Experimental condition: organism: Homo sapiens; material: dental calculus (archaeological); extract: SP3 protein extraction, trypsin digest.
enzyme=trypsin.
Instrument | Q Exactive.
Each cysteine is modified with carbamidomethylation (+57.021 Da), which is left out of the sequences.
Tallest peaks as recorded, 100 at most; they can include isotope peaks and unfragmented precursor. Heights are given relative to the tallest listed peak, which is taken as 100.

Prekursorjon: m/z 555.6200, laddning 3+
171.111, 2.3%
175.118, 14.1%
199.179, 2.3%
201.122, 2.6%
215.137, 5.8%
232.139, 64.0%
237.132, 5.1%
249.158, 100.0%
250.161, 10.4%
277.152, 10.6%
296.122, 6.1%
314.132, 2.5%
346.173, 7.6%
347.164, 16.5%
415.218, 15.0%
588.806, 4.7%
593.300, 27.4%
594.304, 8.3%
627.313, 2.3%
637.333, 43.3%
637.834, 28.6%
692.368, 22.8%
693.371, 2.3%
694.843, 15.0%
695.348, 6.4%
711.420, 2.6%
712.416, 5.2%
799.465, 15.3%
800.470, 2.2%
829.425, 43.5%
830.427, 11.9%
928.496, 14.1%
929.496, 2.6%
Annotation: 175.118 is y1; 232.139 is y2; 347.164 is y3; 593.300 is y5; 692.368 is y6; 829.425 is y7; 415.218 is y7²⁺; 928.496 is y8; 588.806 is y10²⁺; 637.333 is y11²⁺; 694.843 is y12²⁺; 277.152 is b2; 249.158 is a2; 237.132 is VH internal; 296.122 is DPT-H2O internal; 314.132 is DPT internal; 346.173 is PTF internal; 250.161 is a2+i; 594.304 is y5+i; 637.834 is y11²⁺+i; 693.371 is y6+i; 695.348 is y12²⁺+i; 830.427 is y7+i; 929.496 is y8+i
Call: YIDPTFVHVFVDGR
Probability correct: 99%
Modifications: none
Theoretical neutral mass: 1663.8358 Da